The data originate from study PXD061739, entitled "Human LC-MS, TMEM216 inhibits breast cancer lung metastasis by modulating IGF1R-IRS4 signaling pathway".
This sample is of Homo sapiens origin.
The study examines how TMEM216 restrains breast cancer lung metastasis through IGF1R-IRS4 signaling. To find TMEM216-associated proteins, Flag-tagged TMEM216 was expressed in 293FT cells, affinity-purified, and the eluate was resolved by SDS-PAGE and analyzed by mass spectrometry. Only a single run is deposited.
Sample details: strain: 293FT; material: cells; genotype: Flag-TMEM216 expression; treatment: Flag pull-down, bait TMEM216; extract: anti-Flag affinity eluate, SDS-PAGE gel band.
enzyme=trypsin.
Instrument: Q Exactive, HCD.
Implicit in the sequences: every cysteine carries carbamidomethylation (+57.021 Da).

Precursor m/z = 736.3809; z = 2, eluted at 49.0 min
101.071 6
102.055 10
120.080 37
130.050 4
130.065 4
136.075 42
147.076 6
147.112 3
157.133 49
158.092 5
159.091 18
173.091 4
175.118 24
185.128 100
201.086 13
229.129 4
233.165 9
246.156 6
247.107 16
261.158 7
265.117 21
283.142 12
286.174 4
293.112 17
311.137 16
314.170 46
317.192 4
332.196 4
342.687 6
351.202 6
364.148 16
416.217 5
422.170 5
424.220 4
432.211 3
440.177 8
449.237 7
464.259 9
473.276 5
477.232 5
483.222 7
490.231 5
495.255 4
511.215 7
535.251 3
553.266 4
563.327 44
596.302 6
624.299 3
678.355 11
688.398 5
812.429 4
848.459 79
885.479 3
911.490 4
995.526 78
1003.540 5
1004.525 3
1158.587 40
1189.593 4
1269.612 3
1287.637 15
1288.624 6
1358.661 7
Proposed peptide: LAEYFIGDVFAAR
Assignment confidence: near certain, 99%
Lower-ranked matches: none found
Formula: C70H102N16O19 | Calculated monoisotopic mass: 1470.7507 Da | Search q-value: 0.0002 | Protein: Exportin-6 (XPO6, Q96QU8) | Organism: Homo sapiens | Order not shown by the fragments: I6-G7
Peaks accounted for:
185.13  b2
848.46  y8
995.53  y9
157.13  a2
314.17  b3
563.33  y5
136.08  imm Y
1158.59  y10
120.08  imm F
175.12  y1
265.12  internal-EY-CO
293.11  internal-EY
311.14  internal-YF
364.15  internal-AEY
1287.64  y11
201.09  internal-AE
283.14  internal-YF-CO
678.36  y6
102.06  imm E
464.26  y4
233.17  internal-FI-CO
440.18  internal-EYF
1358.66  y12
261.16  internal-FI
511.22  internal-AEYF
449.24  a4
596.30  a5
246.16  y2
416.22  y8-NH3^2
422.17  internal-EYF-H2O
477.23  b4
158.09  y1-NH3
317.19  y3
286.17  a3
173.09  internal-AE-CO
229.13  y2-NH3
424.22  internal-YFI
553.27  internal-EYFI
624.30  b5
1269.61  y11-H2O